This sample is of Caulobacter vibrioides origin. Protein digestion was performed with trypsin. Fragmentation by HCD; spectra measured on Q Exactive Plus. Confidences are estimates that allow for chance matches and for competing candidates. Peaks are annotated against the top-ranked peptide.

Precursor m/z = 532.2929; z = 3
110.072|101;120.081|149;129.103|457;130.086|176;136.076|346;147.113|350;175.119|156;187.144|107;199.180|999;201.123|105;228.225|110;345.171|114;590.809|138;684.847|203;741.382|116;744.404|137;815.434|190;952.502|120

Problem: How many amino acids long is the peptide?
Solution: It has 15 residues.

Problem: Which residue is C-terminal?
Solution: Lysine, i.e. K.

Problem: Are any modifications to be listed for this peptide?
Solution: No, there is none to report.

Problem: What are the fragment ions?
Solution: 147.113 [y1 +K], 744.404 [y7], 815.434 [y8 +A], 590.809 [y11^2 +IDH], 684.847 [y13^2 +ST], 741.382 [y14^2 +L], 952.502 [b9], 129.103 [y1-H2O], 130.086 [y1-NH3], 199.180 [a2], 201.123 [int(LS)], 110.072 [imm. H]

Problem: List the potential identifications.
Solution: LLSTIDHATGPWGVK
Reliability: confident, 99%

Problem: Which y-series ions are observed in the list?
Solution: y1, y7, y8, y11, y13 and y14.

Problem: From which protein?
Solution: Protein QmcA (CCNA_03485, A0A0H3CDE5), residues 140 to 154.

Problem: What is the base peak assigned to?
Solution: m/z 199.180 is a2: the first 2 residues (LL), charge 1+, minus CO.

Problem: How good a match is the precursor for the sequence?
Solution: Calc. m/z 532.2911, error +3.4 ppm.